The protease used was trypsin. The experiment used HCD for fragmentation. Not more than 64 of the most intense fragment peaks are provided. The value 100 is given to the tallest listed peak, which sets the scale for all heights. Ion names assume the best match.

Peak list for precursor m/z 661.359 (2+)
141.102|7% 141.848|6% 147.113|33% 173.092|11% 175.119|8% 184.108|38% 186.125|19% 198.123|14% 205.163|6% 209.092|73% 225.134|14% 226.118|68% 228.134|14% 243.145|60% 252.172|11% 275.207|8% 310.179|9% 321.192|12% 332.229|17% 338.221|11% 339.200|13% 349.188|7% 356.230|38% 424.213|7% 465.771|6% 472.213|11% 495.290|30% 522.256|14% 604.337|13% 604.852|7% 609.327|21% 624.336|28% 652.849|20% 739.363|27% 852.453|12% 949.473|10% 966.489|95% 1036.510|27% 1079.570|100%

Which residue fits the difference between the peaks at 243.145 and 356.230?
A residue mass of 113.084, that of leucine or isoleucine (L/I), matches the observed gap of 113.085.

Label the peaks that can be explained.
[(1079.570, "y9"), (966.489, "y8"), (226.118, "b2-17"), (243.145, "b2"), (356.230, "b3"), (147.113, "y1"), (495.290, "y4"), (624.336, "y5"), (739.363, "y6"), (652.849, "parent-17(2+)"), (186.125, "internal GK"), (332.229, "y3"), (228.134, "internal IN"), (225.134, "b2-18"), (339.200, "b3-17"), (604.337, "y10(2+)"), (852.453, "y7"), (338.221, "b3-18"), (949.473, "y8-17"), (275.207, "y2"), (349.188, "internal YGK")]

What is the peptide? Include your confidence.
NKINLDEYGKK (99%)

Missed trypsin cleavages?
2, namely after K2 and K10.

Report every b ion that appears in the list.
b2 and b3.

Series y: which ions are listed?
y1, y2, y3, y4, y5, y6, y7, y8, y9 and y10.